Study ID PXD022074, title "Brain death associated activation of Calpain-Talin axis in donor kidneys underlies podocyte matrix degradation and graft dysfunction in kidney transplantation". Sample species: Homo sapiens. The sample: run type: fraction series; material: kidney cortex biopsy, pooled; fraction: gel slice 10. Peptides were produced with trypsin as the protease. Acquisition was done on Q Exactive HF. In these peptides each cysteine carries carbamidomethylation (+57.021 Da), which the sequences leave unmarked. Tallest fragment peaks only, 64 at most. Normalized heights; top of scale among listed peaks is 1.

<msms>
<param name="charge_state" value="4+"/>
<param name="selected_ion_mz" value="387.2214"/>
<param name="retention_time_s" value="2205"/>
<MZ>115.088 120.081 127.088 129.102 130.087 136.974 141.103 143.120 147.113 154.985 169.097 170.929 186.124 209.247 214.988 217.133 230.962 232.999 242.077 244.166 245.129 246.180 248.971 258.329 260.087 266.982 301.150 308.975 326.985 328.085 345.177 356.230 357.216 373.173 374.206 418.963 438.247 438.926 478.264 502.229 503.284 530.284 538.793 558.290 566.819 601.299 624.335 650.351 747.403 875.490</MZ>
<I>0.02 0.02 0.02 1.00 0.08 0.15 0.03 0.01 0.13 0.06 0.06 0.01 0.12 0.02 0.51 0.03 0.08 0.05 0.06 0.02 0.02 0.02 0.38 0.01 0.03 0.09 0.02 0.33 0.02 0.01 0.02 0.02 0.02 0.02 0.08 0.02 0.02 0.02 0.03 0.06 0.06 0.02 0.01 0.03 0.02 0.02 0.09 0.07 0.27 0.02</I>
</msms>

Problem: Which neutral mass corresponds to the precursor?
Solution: Applying (m/z − 1.00728) × 4 yields 1544.856 Da.

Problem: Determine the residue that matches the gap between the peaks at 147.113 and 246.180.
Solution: Subtraction gives 99.067, which matches the residue mass of valine (V) (99.068).

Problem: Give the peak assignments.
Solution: 147.113 is y1+; 246.180 is y2+; 503.284 is y4+; 650.351 is y5+; 747.403 is y6+; 374.206 is y6++; 875.490 is y7+; 438.247 is y7++; 566.819 is y10++; 624.335 is y11++; 478.264 is y13+++; 558.290 is b6+; 129.102 is y1-H2O+; 130.087 is y1-NH3+; 356.230 is y3-H2O+; 357.216 is y3-NH3+; 141.103 is b3-H2O++; 143.120 is a2+; 242.077 is int DSG-H2O; 260.087 is int DSG; 301.150 is int GKD; 373.173 is int DSGL; 502.229 is int PFEQ; 601.299 is int PFEQV; 120.081 is Imm-F

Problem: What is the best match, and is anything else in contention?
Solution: LGKDSGLKPFEQVK (high, 99%)

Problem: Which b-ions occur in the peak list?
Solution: b6.

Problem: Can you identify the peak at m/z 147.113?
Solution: Peak at m/z 147.113, assigned y1+: the last residue (K), charge 1+.